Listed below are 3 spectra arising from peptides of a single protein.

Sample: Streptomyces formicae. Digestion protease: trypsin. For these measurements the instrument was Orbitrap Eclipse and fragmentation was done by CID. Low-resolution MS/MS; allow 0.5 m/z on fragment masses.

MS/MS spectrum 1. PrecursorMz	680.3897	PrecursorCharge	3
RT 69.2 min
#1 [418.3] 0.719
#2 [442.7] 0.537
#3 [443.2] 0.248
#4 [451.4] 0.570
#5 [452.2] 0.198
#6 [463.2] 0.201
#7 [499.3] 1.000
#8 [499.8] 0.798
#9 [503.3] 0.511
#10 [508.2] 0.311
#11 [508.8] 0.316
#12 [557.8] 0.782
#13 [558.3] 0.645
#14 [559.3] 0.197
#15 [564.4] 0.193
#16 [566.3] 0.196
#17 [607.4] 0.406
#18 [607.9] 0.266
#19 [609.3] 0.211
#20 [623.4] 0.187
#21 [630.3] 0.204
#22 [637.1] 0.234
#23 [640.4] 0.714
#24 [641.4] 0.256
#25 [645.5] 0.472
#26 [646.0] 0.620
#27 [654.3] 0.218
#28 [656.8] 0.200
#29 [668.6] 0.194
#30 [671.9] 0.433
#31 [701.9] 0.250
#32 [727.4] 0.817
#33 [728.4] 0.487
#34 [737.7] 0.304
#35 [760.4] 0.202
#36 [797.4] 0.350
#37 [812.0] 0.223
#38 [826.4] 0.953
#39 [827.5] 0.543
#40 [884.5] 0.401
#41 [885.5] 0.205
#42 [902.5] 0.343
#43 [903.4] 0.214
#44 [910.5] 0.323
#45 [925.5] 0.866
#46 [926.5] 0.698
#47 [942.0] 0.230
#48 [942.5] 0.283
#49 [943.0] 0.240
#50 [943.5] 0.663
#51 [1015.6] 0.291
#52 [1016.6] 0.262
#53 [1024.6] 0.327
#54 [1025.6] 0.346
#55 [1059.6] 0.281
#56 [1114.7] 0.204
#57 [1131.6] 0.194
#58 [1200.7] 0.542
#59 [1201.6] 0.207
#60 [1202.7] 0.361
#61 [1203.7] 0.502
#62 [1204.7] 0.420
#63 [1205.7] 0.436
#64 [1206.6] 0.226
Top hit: [TMTpro]-LPDNGTLVVVSHGGTIR
Match probability: 99%
Interpreted peaks: {"418.3": "b1", "463.2": "y9 2+", "503.3": "y5", "557.8": "b8 2+", "607.4": "b9 2+", "623.4": "y6-NH3", "630.3": "b3", "640.4": "y6", "641.4": "y6 iso1", "656.8": "b10 2+", "727.4": "y7", "728.4": "y7 iso1", "760.4": "b12-NH3 2+ or b12-H2O 2+", "797.4": "b13 2+", "826.4": "y8", "827.5": "y8 iso1", "902.5": "b6", "903.4": "b6 iso1", "925.5": "y9", "1015.6": "b7", "1024.6": "y10", "1114.7": "b8"}

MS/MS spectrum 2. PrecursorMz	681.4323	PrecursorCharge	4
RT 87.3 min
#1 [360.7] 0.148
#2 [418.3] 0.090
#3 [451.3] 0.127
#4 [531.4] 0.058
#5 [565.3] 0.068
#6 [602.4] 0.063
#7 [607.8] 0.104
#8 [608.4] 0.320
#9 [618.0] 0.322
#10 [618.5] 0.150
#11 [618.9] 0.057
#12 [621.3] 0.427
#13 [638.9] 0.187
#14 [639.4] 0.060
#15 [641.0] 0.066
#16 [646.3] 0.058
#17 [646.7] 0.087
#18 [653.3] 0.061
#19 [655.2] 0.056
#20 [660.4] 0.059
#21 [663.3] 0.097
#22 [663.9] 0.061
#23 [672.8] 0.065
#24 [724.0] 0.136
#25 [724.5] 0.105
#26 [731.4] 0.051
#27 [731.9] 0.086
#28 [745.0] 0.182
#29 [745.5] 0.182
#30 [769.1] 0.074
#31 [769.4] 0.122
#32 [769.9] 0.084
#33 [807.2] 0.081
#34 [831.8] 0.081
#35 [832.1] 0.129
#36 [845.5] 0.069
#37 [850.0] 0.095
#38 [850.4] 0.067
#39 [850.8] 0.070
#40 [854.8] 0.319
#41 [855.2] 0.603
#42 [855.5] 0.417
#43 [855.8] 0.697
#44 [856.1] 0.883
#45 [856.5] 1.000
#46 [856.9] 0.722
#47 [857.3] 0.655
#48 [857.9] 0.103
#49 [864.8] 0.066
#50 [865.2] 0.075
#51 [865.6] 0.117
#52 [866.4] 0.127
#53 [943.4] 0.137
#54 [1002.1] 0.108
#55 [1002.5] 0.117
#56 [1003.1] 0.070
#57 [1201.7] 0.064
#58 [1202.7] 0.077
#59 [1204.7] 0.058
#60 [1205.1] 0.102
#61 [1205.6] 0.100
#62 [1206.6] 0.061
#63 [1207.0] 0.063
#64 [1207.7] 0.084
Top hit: [TMTpro]-LLASLK[TMTpro]PDAIVASDLK[TMTpro]R
Match probability: 99%
Interpreted peaks: {"360.7": "y3 2+", "418.3": "b1", "531.4": "b2", "602.4": "b3", "618.0": "b6 2+", "638.9": "y9 2+", "724.0": "b8 2+", "745.0": "y11 2+", "769.4": "y16 3+", "807.2": "b10-H2O 2+", "856.5": "b11-H2O 2+", "865.6": "b11 2+", "1002.5": "b14 2+", "1205.6": "y8", "1206.6": "y8 iso1"}

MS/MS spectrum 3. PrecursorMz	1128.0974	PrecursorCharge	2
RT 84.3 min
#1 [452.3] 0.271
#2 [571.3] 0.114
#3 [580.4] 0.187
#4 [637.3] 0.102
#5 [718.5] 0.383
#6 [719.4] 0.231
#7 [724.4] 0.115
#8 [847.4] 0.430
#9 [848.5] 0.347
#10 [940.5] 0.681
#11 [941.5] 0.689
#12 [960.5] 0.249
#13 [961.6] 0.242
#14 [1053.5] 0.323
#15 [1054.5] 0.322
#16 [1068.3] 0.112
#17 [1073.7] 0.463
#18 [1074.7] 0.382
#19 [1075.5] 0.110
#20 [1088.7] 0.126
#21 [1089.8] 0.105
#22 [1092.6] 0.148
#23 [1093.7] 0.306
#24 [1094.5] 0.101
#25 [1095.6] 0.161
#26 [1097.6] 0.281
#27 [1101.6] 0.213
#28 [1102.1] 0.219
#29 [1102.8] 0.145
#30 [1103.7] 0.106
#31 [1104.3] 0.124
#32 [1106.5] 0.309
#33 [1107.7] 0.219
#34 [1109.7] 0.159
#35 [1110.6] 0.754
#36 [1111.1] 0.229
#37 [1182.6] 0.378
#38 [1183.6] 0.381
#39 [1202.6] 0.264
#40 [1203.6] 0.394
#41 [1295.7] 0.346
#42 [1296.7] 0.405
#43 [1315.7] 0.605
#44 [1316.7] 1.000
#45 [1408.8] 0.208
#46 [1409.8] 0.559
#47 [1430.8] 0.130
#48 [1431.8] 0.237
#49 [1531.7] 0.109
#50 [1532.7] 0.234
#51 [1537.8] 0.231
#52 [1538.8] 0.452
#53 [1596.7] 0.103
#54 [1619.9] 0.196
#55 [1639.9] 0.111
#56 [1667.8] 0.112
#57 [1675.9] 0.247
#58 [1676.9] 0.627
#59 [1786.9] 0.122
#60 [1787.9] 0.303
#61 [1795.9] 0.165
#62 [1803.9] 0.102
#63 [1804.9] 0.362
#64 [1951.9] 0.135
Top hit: [TMTpro]-FQGSTDIELIETGVSQAR
Match probability: 99%
Interpreted peaks: {"452.3": "b1", "580.4": "b2", "637.3": "b3", "718.5": "y7", "719.4": "y7 iso1", "724.4": "b4", "847.4": "y8", "940.5": "b6", "960.5": "y9", "1053.5": "b7", "1073.7": "y10", "1074.7": "y10 iso1", "1182.6": "b8", "1202.6": "y11", "1295.7": "b9", "1315.7": "y12", "1408.8": "b10", "1430.8": "y13", "1531.7": "y14", "1537.8": "b11", "1675.9": "y16", "1786.9": "y17-NH3", "1803.9": "y17"}

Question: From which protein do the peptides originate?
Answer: Putative, related to broad specificity phosphatase (KY5_2698c, A0A291Q871).

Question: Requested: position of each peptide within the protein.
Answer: FQGSTDIELIETGVSQAR (24-41), LLASLKPDAIVASDLKR (46-62), LPDNGTLVVVSHGGTIR (143-159).

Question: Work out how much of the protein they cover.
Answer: They account for 52 of the protein's 213 residues (24%).